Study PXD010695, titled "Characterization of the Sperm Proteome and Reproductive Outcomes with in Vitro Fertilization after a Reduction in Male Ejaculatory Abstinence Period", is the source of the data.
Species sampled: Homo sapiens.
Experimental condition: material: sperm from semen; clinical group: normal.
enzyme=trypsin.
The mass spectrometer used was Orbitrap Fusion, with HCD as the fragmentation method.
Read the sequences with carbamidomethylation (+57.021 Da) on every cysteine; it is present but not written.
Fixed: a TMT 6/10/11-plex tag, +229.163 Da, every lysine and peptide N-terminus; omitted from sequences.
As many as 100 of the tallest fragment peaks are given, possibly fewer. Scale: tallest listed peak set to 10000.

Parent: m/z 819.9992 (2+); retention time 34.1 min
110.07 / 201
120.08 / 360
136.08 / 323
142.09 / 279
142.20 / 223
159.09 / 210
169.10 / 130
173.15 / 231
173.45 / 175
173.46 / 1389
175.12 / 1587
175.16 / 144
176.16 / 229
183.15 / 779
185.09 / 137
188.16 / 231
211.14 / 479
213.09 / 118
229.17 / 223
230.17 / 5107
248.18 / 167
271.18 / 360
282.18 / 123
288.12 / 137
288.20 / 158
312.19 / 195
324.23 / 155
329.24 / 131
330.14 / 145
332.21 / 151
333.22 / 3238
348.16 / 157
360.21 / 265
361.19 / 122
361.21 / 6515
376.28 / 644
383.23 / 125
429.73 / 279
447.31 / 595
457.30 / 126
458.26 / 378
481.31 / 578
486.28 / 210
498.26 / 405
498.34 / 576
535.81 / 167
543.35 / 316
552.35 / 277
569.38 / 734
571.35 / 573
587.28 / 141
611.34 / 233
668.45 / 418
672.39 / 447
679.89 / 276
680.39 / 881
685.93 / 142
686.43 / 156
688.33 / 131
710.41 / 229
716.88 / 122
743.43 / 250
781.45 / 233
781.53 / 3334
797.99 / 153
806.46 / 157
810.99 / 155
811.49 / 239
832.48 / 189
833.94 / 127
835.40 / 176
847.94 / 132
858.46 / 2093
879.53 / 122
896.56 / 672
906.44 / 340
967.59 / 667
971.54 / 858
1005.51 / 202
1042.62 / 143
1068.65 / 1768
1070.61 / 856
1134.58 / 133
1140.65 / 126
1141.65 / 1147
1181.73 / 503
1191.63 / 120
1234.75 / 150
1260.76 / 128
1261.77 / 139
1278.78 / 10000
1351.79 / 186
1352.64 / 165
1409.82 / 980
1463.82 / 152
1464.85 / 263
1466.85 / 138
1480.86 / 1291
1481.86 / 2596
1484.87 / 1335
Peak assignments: y1 +R (175.12); y2 +L (288.20); y4 +PI (498.34); y5 +A (569.38); y6 +V (668.45); y7 +L (781.53); y8 +D (896.56); y9 +A (967.59); y10 +T (1068.65); y11 +I (1181.73); y12 +P (1278.78); b1 +M (361.21); b2 +P (458.26); b3 +I (571.35); b4 +T (672.39); b5 +A (743.43); b6 +D (858.46); b7 +L (971.54); b8 +V (1070.61); b9 +A (1141.65); b11 +PI (1351.79); y2-NH3 (271.18); y4-NH3 (481.31); y5-NH3 (552.35); y8-NH3 (879.53); y12-H2O (1260.76); a1 (333.22); a3 (543.35); a8 (1042.62); precursor-H2O^2 (810.99); precursor-NH3^2 (811.49); int(AP) (169.10); int(PI-CO) (183.15); int(PI) (211.14); int(API) (282.18); int(TAD) (288.12); int(PIT) (312.19); int(PIL) (324.23); int(PITA) (383.23); int(PITAD) (498.26); int(PITADL) (611.34); intact tag (230.17); y12-H2O+i (1261.77)
Interpretation: MPITADLVAPILR (firm)
Modified residues: only the fixed ones
Molecular formula: C72[13C]4H132N17[15N]O19S
Precursor mass error: +5.9 ppm
Bond coverage: 11 of 12
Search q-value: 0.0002
Source protein: Dual E2 ubiquitin-conjugating enzyme/E3 ubiquitin-protein ligase BIRC6 (BIRC6, Q9NR09)
Measured neutral mass: 1637.984 Da